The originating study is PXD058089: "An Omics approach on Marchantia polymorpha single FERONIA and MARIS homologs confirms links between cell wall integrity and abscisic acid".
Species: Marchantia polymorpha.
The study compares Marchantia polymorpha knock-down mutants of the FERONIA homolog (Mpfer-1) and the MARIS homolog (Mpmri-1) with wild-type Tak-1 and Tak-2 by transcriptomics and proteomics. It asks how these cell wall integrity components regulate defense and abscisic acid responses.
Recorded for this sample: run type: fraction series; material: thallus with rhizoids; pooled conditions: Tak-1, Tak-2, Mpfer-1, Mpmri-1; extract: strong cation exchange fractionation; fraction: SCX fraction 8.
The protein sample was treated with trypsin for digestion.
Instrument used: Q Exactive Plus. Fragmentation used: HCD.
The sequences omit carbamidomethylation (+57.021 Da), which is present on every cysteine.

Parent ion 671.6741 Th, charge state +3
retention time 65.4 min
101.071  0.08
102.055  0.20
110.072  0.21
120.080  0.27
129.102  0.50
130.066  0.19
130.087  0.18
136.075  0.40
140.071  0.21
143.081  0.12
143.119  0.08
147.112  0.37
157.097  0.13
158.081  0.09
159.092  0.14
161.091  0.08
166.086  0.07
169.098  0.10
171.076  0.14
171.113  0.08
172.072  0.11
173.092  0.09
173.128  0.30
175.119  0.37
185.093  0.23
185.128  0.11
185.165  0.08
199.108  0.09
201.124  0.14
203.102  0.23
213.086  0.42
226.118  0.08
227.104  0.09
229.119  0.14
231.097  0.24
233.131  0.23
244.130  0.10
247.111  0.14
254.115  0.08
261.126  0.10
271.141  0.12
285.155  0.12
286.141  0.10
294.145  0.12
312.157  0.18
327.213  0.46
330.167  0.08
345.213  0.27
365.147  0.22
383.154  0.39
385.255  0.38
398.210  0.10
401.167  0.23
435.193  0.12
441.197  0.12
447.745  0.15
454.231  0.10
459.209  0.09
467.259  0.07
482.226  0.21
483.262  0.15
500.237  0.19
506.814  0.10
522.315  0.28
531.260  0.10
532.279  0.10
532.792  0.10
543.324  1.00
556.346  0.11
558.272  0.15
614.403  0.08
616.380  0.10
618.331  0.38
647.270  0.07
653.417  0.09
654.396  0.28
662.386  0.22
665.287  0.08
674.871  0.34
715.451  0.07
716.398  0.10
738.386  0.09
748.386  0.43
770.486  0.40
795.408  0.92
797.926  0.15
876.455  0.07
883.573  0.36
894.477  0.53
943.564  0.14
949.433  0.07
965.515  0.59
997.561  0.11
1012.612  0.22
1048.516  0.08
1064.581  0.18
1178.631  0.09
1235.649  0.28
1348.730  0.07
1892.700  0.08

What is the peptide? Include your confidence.
1) ETSTVM(ox)IGNVAVGSEHPIR, 99%

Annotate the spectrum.
102.055 → a1
110.072 → immonium H
175.119 → y1
203.102 → a2
213.086 → b2-H2O
226.118 → internal VGS-H2O
231.097 → b2
244.130 → internal VGS
271.141 → internal GNV
285.155 → internal IGN
385.255 → y3
398.210 → y7++
401.167 → b4-H2O
435.193 → internal STVM(ox)
447.745 → y8++
483.262 → y9++
500.237 → b5-H2O
522.315 → y4
532.792 → y10++
618.331 → y12++
647.270 → b6-H2O
665.287 → b6
674.871 → y13++
738.386 → y6
748.386 → y14++
795.408 → y7
797.926 → y15++
876.455 → y8-H2O
894.477 → y8
949.433 → b9
965.515 → y9
1048.516 → b10
1064.581 → y10
1178.631 → y11
1235.649 → y12
1348.730 → y13

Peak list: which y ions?
y1, y3, y4, y6, y7, y8, y9, y10, y11, y12, y13, y14 and y15.

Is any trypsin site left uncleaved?
Missed sites: 0.

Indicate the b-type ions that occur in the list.
b2, b6, b9 and b10.